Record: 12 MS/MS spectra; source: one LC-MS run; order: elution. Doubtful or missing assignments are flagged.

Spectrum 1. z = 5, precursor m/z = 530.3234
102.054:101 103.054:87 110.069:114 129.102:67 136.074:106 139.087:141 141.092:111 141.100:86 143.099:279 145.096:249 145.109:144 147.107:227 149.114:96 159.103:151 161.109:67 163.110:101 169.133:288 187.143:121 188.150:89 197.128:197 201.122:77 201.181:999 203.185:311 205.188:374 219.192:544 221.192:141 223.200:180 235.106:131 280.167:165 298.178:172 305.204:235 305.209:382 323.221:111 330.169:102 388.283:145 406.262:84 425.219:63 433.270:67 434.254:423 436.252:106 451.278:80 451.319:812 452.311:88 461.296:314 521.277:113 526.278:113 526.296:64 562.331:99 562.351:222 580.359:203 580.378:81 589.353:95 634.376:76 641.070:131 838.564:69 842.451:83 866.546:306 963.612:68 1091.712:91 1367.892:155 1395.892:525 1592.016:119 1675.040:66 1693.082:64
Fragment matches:
mz,ion
102.054,imm(E)
406.262,a1
434.254,b1
451.319,y1
562.351,y9 3+
580.359,y2
641.070,b9 3+
838.564,a2
842.451,y4
866.546,b2
963.612,b3
1395.892,b4
1592.016,b6
1675.040,b7-H2O
1693.082,b7
Putative peptide: [iTRAQ8plex]-EK[iTRAQ8plex]PK[iTRAQ8plex]PVTLDFEK[iTRAQ8plex] [99%]
Cleavages seen: 10 of 11; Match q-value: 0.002

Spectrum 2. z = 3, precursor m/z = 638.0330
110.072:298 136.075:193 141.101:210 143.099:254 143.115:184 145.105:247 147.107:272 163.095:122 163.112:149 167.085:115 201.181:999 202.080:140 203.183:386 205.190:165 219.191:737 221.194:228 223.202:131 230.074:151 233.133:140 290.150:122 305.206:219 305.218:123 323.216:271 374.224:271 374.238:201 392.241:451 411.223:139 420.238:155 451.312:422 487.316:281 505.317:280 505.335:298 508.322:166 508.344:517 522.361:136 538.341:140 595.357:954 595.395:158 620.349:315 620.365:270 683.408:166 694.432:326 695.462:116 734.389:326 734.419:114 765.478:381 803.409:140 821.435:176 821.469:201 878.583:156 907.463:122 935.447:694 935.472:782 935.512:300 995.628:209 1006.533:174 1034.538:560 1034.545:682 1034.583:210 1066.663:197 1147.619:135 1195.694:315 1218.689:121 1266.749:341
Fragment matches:
mz,ion
374.238,y5-H2O 2+
392.241,b1
451.312,y1
487.316,b2-H2O
505.335,b2
508.344,y2
620.349,b3
694.432,y4
734.389,b4
765.478,y5
803.409,b5-H2O
821.435,b5
935.472,b6
1034.545,b7
1147.619,b8
Putative peptide: [iTRAQ8plex]-SIN[Deamidated]NSNVLAVSGK[iTRAQ8plex] [95%]; alternatively [iTRAQ8plex]-SINN[Deamidated]SNVLAVSGK[iTRAQ8plex] [5%]
Cleavages seen: 11 of 12; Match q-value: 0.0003

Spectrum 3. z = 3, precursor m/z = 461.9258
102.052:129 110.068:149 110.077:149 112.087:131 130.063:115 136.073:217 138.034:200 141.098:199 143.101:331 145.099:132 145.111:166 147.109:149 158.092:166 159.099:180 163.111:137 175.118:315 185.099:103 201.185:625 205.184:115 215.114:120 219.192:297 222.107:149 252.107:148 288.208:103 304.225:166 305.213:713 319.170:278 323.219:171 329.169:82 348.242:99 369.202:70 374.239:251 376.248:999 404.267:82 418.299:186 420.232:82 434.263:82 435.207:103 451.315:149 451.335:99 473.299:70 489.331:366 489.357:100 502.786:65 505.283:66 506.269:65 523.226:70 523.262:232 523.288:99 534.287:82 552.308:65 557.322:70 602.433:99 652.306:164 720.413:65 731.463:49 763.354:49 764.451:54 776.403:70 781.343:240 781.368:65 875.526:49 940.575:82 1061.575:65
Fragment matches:
mz,ion
112.087,imm(R-NH3)
158.092,y1-NH3
175.118,y1
215.114,y2-NH3
305.213,whole tag
319.170,y3
376.248,b1
489.331,b2
523.262,y5
652.306,y6
731.463,b4
781.343,y7
Putative peptide: [iTRAQ8plex]-ALLEEGFSGR selected as M+1 [99%]
Cleavages seen: 7 of 9; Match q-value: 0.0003

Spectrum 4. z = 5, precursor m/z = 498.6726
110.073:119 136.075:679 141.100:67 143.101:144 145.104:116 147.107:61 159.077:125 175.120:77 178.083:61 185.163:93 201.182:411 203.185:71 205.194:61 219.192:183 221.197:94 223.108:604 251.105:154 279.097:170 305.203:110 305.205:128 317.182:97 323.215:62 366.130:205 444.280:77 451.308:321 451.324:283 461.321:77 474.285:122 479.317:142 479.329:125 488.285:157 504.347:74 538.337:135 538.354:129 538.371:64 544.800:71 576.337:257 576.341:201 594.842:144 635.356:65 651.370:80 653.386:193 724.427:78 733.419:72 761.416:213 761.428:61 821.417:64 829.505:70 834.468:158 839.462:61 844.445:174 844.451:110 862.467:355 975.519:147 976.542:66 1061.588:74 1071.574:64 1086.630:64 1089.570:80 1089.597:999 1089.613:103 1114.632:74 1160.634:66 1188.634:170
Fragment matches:
mz,ion
136.075,imm(Y)
223.108,internal-SY-CO
251.105,internal-SY
279.097,internal-YD
317.182,b3 2+
366.130,internal-SYD
451.324,y1
461.321,b1
488.285,b6 2+
538.354,y2
576.341,b2
594.842,b8 2+
635.356,y3-H2O
651.370,b9 2+
653.386,y3
724.427,y4
761.416,b4
821.417,y5-H2O
839.462,y5
844.451,b5-H2O
862.467,b5
1071.574,b7-H2O
1089.597,b7
1188.634,y8
Putative peptide: [iTRAQ8plex]-RN[Deamidated]GQTLNVLVSYDAN[Deamidated]SK[iTRAQ8plex] [95%]
Cleavages seen: 14 of 16; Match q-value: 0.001

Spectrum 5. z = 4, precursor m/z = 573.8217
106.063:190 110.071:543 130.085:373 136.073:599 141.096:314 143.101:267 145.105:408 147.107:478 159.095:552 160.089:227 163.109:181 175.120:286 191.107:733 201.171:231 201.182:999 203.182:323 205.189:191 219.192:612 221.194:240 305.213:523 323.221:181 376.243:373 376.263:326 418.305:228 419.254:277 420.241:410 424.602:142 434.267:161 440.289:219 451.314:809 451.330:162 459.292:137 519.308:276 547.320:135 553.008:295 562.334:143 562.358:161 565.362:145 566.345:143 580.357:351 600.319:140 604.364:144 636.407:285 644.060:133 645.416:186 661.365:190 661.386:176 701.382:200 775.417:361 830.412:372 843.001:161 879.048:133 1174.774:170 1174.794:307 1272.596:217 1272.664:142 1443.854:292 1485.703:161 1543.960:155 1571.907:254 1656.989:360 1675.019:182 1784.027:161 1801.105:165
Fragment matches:
mz,ion
110.071,imm(H)
305.213,whole tag
420.241,b1
451.314,y1
519.308,b2
562.358,y2-H2O
580.357,y2
1272.596,b9
1485.703,b12
Putative peptide: [iTRAQ8plex]-DVPVSHSMDVGGLLEK[iTRAQ8plex] selected as M+1 [60%]

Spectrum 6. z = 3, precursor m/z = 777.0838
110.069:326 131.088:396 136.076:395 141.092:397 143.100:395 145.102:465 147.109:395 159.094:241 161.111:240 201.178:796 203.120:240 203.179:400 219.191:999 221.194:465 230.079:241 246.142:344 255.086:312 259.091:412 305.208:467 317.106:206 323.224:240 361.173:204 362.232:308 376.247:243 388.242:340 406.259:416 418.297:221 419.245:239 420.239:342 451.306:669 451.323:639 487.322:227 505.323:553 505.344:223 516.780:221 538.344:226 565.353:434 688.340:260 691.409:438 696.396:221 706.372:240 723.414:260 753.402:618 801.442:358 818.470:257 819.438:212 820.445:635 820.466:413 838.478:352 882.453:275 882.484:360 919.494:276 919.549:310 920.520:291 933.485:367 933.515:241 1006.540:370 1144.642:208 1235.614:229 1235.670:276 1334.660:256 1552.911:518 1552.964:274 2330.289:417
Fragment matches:
mz,ion
159.094,imm(W)
305.208,whole tag
317.106,internal-SNN[Deamidated]
406.259,b1
451.323,y1
487.322,b2-H2O
505.323,b2
565.353,y2
691.409,b3
696.396,y3
820.445,b4
882.453,y5
1006.540,b6
1235.614,b8
1334.660,b9
Putative peptide: [iTRAQ8plex]-TVWEVSNN[Deamidated]VIEGMNK[iTRAQ8plex] [60%]; alternatively [iTRAQ8plex]-TVWEVSN[Deamidated]NVIEGMNK[iTRAQ8plex] [30%]
From protein: PROP1-like PPR domain-containing protein (Ahy_B06g086126, A0A444YWU7); Location: 157-171

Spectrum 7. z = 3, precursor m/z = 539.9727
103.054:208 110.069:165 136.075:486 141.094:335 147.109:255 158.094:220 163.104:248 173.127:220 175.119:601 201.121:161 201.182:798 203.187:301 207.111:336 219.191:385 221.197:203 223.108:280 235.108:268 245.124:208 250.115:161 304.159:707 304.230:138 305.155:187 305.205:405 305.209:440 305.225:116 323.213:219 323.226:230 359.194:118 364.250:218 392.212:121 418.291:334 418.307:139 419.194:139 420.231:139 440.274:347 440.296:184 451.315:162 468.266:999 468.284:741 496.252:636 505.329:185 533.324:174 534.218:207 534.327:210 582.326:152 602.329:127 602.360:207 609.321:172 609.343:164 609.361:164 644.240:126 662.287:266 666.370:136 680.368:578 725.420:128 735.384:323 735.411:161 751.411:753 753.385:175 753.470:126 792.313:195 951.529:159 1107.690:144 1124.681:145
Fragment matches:
mz,ion
136.075,imm(Y)
158.094,y1-NH3
175.119,y1
245.124,y2-NH3
440.274,a1
468.284,b1
496.252,y4
609.343,y5
666.370,b3
680.368,y6
735.411,b4-H2O
751.411,y7
951.529,y9
Putative peptide: [iTRAQ8plex]-YPTSIAALSFSR selected as M+1 [99%]
Cleavages seen: 7 of 11; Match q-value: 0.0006

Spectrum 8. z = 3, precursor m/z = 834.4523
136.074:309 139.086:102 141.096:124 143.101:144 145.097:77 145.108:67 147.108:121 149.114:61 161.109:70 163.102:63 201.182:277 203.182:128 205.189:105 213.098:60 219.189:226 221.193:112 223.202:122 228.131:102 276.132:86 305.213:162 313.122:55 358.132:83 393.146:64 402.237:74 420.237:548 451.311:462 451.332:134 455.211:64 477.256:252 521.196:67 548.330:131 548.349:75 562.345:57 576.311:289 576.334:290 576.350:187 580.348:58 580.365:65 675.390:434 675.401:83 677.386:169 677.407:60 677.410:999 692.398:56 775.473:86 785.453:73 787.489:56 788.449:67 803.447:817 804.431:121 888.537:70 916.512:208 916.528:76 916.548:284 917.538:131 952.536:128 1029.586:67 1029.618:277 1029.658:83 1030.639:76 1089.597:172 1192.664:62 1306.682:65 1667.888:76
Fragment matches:
mz,ion
136.074,imm(Y)
228.131,internal-VQ
276.132,internal-QF
305.213,whole tag
358.132,internal-N[Deamidated]NQ
420.237,b1
451.311,y1
477.256,b2
521.196,internal-YN[Deamidated]NQ
548.330,a3
562.345,y2-H2O
576.334,b3
580.365,y2
675.401,b4
677.410,y3
785.453,b5-H2O
788.449,y4-NH3
803.447,b5
888.537,a6
916.548,b6
952.536,y5
1029.618,b7
1192.664,b8
Putative peptide: [iTRAQ8plex]-N[Deamidated]GVVQLIYN[Deamidated]NQFQPEK[iTRAQ8plex] [35%]; alternatively [iTRAQ8plex]-N[Deamidated]GVVQLIYNN[Deamidated]QFQPEK[iTRAQ8plex] [35%]; alternatively [iTRAQ8plex]-N[Deamidated]GVVQLIYNNQ[Deamidated]FQPEK[iTRAQ8plex] [15%]; alternatively [iTRAQ8plex]-N[Deamidated]GVVQLIYNNQFQPEK[iTRAQ8plex] selected as M+1 [10%]

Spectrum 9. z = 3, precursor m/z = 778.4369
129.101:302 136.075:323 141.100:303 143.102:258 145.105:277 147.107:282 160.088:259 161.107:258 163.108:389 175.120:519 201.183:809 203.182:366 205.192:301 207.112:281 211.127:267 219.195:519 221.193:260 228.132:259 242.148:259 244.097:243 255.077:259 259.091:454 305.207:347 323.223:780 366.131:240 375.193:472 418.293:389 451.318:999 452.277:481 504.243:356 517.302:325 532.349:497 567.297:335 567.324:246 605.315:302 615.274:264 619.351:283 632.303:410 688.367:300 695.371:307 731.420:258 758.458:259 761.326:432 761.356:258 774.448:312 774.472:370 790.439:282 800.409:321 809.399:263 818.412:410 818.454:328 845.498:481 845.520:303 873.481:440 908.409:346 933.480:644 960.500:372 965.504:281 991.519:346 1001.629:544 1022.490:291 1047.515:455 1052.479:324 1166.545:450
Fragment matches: none made
Putative peptide: no reliable match

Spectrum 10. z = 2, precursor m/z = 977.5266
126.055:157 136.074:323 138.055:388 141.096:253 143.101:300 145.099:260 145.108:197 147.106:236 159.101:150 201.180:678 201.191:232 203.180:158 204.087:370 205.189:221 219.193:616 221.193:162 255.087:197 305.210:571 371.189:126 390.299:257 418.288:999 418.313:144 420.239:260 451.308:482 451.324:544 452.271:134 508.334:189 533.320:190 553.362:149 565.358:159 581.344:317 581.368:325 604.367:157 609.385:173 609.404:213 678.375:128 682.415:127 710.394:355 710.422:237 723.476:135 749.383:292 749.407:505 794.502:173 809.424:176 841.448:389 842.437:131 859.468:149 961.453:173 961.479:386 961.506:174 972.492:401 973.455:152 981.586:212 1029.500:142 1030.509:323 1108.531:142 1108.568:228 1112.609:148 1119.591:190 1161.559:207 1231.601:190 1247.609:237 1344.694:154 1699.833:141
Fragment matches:
mz,ion
136.074,imm(Y)
390.299,a1
451.324,y1
508.334,y2
553.362,a2
581.368,b2
609.385,y3
682.415,a3
710.394,b3
841.448,b4
972.492,b5
981.586,y7
1029.500,b6
1030.509,b6 iso1
1112.609,y8
1231.601,b8
1344.694,b9
Putative peptide: [iTRAQ8plex]-IYEMMGMALTGK[iTRAQ8plex] selected as M+1 [99%]
Cleavages seen: 9 of 11; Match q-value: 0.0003

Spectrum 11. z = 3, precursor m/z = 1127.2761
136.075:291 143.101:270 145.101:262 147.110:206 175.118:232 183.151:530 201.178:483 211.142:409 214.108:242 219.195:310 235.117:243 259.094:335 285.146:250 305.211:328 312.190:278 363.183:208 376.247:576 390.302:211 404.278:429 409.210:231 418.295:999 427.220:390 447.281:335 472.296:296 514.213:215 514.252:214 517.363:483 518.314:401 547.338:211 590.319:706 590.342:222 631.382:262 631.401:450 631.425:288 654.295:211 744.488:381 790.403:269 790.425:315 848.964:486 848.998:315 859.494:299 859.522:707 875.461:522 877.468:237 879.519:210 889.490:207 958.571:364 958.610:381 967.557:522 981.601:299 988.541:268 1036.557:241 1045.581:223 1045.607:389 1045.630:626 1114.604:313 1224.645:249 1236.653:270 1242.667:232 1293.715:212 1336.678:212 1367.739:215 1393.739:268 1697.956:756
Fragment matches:
mz,ion
136.075,imm(Y)
305.211,whole tag
312.190,internal-PIT
376.247,b1
427.220,internal-PITD
447.281,b2
518.314,b3
631.401,b4
744.488,b5
790.425,y7
859.522,b6
889.490,y8
958.571,b7
1036.557,y9
1045.630,b8
1336.678,y12
Putative peptide: [iTRAQ8plex]-AAALLDVSPITDVTGISDAQTFVRPIYAGN [90%]
Cleavages seen: 12 of 29; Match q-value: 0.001

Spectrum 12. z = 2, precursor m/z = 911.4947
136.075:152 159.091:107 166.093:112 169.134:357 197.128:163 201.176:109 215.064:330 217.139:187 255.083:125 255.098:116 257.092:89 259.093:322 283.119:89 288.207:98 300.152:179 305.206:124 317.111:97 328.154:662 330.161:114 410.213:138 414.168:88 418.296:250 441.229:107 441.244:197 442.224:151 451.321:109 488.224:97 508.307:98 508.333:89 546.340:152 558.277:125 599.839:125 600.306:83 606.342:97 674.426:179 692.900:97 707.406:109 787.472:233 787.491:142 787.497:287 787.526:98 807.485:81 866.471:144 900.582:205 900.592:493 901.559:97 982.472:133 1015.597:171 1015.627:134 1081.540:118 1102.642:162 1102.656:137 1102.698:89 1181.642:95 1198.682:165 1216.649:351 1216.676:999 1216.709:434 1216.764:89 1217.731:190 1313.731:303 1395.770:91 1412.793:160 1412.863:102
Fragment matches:
mz,ion
317.111,internal-DSN
410.213,y3
418.296,b1
606.342,y5
674.426,b3
787.497,b4
900.582,b5
1015.597,b6
1102.642,b7
1198.682,b8-H2O
1216.676,b8
1313.731,b9
1395.770,b10-NH3
1412.793,b10
Putative peptide: [iTRAQ8plex]-LQQLIDSNPVMLF [90%]
Cleavages seen: 9 of 12; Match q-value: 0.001

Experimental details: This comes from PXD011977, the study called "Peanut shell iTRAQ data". Source organism: Arachis hypogaea. Conditions of this sample: run type: fraction series; material: shell; extract: high-pH reversed-phase peptide fraction; itraq channels: mixed treatment conditions. Enzyme: trypsin. Analysis was carried out on TripleTOF 5600.